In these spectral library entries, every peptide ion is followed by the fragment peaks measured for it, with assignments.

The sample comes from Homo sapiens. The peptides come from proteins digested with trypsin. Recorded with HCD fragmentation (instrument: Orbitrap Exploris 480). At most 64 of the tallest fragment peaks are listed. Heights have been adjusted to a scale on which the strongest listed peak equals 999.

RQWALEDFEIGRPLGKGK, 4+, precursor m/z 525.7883
[120.08, 887] = imm. F
[129.10, 738] = y1-H2O
[130.07, 333]
[130.09, 136] = y1-NH3
[136.08, 284]
[147.11, 232] = y1
[159.09, 181] = imm. W
[159.11, 141]
[173.13, 163]
[175.12, 172]
[186.12, 120] = y2-H2O
[187.14, 102]
[201.12, 269]
[204.13, 333] = y2
[215.14, 260] = internal LE-CO
[222.13, 136]
[226.15, 89]
[227.07, 79] = internal ED-H2O
[228.46, 163]
[229.12, 111]
[235.11, 254] = internal DF-CO
[243.13, 116] = internal LE
[245.08, 135] = internal ED
[249.13, 147]
[257.65, 112]
[263.10, 121] = internal DF
[271.65, 78] = b4^2+
[277.12, 133] = internal FE
[285.17, 115] = b2
[358.16, 88] = internal LED
[392.14, 115] = internal EDF
[406.76, 261] = y8^2+
[413.22, 188]
[443.25, 79] = a3
[463.30, 429] = y9^2+
[471.25, 207] = b3
[514.29, 256] = a4
[518.28, 104]
[518.82, 175] = y10-H2O^2+
[527.82, 340] = y10^2+
[542.28, 999] = b4
[599.39, 103] = y6
[601.36, 281] = y11^2+
[609.39, 91]
[627.38, 205] = a5
[648.37, 307]
[650.36, 75] = y12-NH3^2+
[655.37, 471] = b5
[658.87, 322] = y12^2+
[667.39, 139]
[707.36, 207]
[708.35, 125]
[714.39, 159] = y13-H2O^2+
[723.39, 225] = y13^2+
[780.45, 119]
[784.41, 136] = b6
[812.51, 230] = y8
[820.44, 136]
[863.49, 73]
[864.49, 85]
[899.44, 316] = b7
[925.60, 180] = y9
[1005.51, 96]
[1054.64, 99] = y10
P(correct): 0.99